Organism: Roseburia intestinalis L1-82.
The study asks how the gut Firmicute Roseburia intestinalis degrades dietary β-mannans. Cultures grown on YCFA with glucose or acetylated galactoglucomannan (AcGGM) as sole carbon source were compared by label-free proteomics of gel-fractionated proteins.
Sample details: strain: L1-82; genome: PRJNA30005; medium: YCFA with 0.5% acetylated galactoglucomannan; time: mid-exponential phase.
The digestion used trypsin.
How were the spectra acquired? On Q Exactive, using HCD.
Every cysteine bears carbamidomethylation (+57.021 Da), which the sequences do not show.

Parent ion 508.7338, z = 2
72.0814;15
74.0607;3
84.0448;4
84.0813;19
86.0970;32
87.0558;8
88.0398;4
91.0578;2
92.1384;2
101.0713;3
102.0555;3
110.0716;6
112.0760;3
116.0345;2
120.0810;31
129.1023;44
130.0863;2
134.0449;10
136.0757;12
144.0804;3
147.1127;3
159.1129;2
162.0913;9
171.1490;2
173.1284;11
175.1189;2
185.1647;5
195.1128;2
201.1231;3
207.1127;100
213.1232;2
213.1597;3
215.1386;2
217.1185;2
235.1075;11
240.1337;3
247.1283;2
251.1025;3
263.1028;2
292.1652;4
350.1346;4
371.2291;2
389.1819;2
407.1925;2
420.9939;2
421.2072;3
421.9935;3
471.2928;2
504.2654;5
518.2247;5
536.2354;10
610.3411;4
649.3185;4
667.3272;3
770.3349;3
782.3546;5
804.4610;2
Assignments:
- a2, 207.1127
- imm. L/I, 86.0970
- imm. F, 120.0810
- imm. K-NH3, 84.0813
- imm. Y, 136.0757
- b2, 235.1075
- y1, 134.0449
- int(DYKE), 536.2354
- y4, 504.2654
- y6, 782.3546
- b3, 350.1346
- y5-H2O, 649.3185
- imm. D, 88.0398
- imm. E-H2O, 84.0448
- int(YK), 292.1652
- int(YKE), 421.2072
- b6, 770.3349
- imm. E, 102.0555
- y5, 667.3272
- int(KEL), 371.2291
- y1-H2O, 116.0345
- y2, 247.1283
- int(DYK), 407.1925
- int(FD), 263.1028
Possible identities:
* SFDYKELD, probability 99%
Mods: none
Bonds covered: 5 of 7
From protein: Beta-xylosidase (xynB_2, C7GHZ8)
Species: Roseburia intestinalis
Neutral mass: 1015.453 Da
Order not fixed by the main ion series: S1-F2, K5-E6